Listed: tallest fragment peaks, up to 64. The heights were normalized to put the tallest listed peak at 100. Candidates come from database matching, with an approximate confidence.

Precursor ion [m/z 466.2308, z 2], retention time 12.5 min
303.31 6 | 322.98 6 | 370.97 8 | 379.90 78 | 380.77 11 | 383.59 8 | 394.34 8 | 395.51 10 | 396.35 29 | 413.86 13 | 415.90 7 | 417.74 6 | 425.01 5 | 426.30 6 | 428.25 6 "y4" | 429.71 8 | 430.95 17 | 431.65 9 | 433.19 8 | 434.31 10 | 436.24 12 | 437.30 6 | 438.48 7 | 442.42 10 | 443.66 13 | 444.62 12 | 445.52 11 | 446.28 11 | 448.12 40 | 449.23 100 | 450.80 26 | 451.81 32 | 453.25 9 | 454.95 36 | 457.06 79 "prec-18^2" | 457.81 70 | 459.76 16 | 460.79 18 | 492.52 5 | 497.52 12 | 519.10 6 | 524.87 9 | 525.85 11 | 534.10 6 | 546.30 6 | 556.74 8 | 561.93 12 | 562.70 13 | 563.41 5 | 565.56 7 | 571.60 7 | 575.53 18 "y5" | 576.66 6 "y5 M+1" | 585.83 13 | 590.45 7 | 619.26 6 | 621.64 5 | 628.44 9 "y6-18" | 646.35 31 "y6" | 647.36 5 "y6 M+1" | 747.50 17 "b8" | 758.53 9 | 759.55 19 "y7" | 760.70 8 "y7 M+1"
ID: TALAM(ox)GADR(+10)
Est. probability: 0.99
Lower-ranked matches: nothing close
Monoisotopic mass: 930.4468 Da; Error: +0.2 ppm; Neutral mass: 930.447 Da

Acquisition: The sample material stems from Mus musculus. RNA pull-down to identify proteins binding the lncRNA Pax6os1 in the mouse insulinoma beta cell line MIN6. In vitro transcribed aptamer-tagged Pax6os1 or a control Slc16a1 3' UTR RNA was incubated with heavy or light SILAC-labelled MIN6 lysates respectively, and the eluates were mixed and analysed in two replicate sets. Sample details: strain: MIN6; material: cell lysate; treatment: RNA pull-down; bait: Pax6os1 (heavy) mixed with Slc16a1 3' UTR control (light). The proteins were cleaved with trypsin. Mass spectrometer Orbitrap Fusion, fragmentation CID. Low-resolution MS/MS; allow 0.5 m/z on fragment masses.